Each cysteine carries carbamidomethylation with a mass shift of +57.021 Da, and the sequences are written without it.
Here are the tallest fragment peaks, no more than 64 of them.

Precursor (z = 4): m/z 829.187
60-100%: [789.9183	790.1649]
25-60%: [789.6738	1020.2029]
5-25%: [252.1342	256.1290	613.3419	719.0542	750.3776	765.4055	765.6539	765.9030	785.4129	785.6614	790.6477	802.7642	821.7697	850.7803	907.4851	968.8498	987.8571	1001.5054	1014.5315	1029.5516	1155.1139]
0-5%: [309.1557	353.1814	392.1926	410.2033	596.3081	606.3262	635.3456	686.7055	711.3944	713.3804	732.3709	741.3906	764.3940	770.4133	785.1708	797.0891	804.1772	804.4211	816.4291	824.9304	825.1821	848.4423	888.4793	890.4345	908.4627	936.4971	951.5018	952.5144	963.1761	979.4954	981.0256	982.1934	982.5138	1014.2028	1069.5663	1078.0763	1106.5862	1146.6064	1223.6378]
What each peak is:
- 613.34: y6
- 711.39: y14^2+
- 952.51: y19^2+
- 635.35: y19^3+
- 981.03: y20^2+
- 1029.55: y21^2+
- 686.71: y21^3+
- 1078.08: y22^2+
- 719.05: y22^3+
- 1106.59: y23^2+
- 1155.11: y24^2+
- 770.41: y24^3+
- 802.76: y25^3+
- 821.77: y26^3+
- 850.78: y27^3+
- 888.48: y28^3+
- 907.49: y29^3+
- 936.50: y30^3+
- 968.85: y31^3+
- 987.86: y32^3+
- 1020.20: y33^3+
- 765.41: y33^4+
- 256.13: b3
- 353.18: b4
- 410.20: b5
- 764.39: b9
- 1069.57: y22-NH3^2+
- 1146.61: y24-NH3^2+
- 1223.64: y26-NH3^2+
- 392.19: b5-H2O
- 890.43: b11-H2O
- 824.93: precursor-NH3^4+
- 252.13: GPP internal
- 309.16: GPPG internal
- 765.65: y33^4+ isotope
- 765.90: y33^4+ 2nd isotope
- 825.18: precursor-NH3^4+ isotope
Possible peptides:
1) TGPPGPSGISGPPGPPGPAGKEGLRGPRGDQGPVGR | 0.90
Mods: none | Chemical formula: C142H229N47O45 | Calculated mass: 3312.7076 Da | Matched intensity: 42% | Cleavages seen: 17 of 35 | Organism: Homo sapiens

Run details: The analysed material came from Homo sapiens. Sample conditions: strain: primary adipose-derived stem cells; medium: StemPro E8 serum- and albumin-free medium; time: 24 h preconditioning; method: nanoUPLC C18 reversed phase, Q Exactive Plus, positive mode, label-free. The protease used was trypsin. The fragments were produced by HCD.